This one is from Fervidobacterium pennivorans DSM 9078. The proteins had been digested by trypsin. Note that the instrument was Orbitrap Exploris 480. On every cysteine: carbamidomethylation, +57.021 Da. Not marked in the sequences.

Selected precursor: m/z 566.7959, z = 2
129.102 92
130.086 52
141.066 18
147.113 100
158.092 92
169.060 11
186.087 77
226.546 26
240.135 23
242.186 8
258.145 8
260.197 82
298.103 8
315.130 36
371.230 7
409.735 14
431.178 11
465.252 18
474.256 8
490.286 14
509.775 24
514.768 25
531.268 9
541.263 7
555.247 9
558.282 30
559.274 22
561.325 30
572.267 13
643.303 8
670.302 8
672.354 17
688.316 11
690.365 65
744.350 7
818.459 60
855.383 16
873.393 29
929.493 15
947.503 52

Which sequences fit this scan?
NAEKEATEIK
ID confidence: near certain, 99%
Other contenders: none found

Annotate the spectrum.
129.102: y1-H2O
130.086: y1-NH3
147.113: y1
158.092: a2
169.060: b2-NH3
186.087: b2
240.135: internal EK-H2O
242.186: y2-H2O
258.145: internal EK
260.197: y2
298.103: b3-NH3
315.130: b3
371.230: y3-H2O
409.735: y7++
431.178: internal EATE
465.252: y8-H2O++
474.256: y8++
490.286: y4
509.775: y9++
558.282: parent-NH3++
561.325: y5
572.267: b5
643.303: b6
672.354: y6-H2O
690.365: y6
744.350: b7
818.459: y7
855.383: b8-H2O
873.393: b8
929.493: y8-H2O
947.503: y8

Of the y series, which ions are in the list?
y1, y2, y4, y5, y6, y7, y8 and y9.

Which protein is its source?
Ribonuclease Y (rny, H9UDW2), residues 50 to 59.

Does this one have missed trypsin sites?
Cleavage did not occur after K4; the total is 1.